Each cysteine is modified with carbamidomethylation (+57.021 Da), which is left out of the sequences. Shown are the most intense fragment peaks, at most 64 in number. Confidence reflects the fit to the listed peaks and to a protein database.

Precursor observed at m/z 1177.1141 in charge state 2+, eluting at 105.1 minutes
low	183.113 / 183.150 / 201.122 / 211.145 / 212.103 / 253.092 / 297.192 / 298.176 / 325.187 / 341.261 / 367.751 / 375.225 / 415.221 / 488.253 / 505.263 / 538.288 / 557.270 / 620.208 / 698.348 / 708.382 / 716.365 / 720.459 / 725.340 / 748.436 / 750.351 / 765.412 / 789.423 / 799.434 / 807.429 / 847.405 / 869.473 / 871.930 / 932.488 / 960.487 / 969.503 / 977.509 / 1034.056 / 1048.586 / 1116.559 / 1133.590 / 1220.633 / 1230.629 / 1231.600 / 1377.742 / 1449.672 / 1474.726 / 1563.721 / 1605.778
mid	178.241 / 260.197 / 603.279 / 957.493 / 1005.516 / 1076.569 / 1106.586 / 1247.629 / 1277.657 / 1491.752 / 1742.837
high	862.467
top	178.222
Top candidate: VTSPILHDNVGNPFPGGLYDLK - almost certain
Formula: C108H165N27O32; Monoisotopic mass: 2352.2114 Da; Error: +1.0 ppm; Matched intensity: 44%; Bond coverage: 13 of 21; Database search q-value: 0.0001; Observed mass: 2352.214 Da; Order not shown by the fragments: V1-T2, S3-L6, D8-N9, P13-F14, G17-L18, L21-K22
Marked peaks:
b2-H2O 183.113
b2 201.122
int(PGG) 212.103
y2 260.197
int(SPI) 298.176
int(PGGL) 325.187
y3 375.225
int(PGGLY) 488.253
int(LYDL) 505.263
y4 538.288
int(PGGLYD) 603.279
y6 708.382
b7 748.436
y7 765.412
y8 862.467
y16²⁺ 871.930
b9-NH3 960.487
b9 977.509
b10 1076.569
y10 1106.586
b11-NH3 1116.559
b11 1133.590
y11 1220.633
b12-NH3 1230.629
b12 1247.629
y12 1277.657
b14-NH3 1474.726
b14 1491.752
y15 1605.778
y16 1742.837

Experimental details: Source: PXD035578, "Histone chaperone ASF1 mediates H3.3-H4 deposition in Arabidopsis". The sample comes from Arabidopsis thaliana. Sample details: strain: Col-0; method: IP-MS, 140 min gradient, Orbitrap. Enzyme used for proteolysis: trypsin. The method of fragmentation was HCD.